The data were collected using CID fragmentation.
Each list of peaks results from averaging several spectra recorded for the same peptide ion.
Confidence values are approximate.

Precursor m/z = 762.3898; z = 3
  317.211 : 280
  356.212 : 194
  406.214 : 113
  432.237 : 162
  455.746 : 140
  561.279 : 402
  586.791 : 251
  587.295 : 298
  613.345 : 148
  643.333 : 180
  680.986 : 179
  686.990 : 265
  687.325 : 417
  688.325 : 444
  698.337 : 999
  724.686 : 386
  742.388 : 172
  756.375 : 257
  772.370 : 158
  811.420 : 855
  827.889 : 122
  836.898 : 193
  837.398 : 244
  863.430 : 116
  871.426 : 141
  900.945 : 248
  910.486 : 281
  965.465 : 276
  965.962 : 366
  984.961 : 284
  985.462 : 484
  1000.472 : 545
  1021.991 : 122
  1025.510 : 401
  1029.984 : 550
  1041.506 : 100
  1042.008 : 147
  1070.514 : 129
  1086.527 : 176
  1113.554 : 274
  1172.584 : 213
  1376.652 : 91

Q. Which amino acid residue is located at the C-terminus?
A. The residue is lysine (K).

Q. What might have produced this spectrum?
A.
1) LLEEKEEEIFDVLHEDLGK (99%)

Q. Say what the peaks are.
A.
y3 317.211
y4 432.237
y5 561.279
y6 698.337
y7 811.420
y7++ 406.214
y8 910.486
y8++ 455.746
y9 1025.510
y10 1172.584
y10++ 586.791
y11++ 643.333
y13++ 772.370
y14++ 836.898
y15++ 900.945
y16++ 965.465
y17++ 1029.984
y17+++ 686.990
y18++ 1086.527
y18+++ 724.686
b3 356.212
b5 613.345
b6 742.388
b7 871.426
b8 1000.472
b9 1113.554
b11++ 688.325
b16++ 984.961
b17++ 1041.506
y14-H2O++ 827.889
precursor-H2O+++ 756.375
y10++ iso1 587.295
y17+++ iso1 687.325
y14++ iso1 837.398
y16++ iso1 965.962
b16++ iso1 985.462
b17++ iso1 1042.008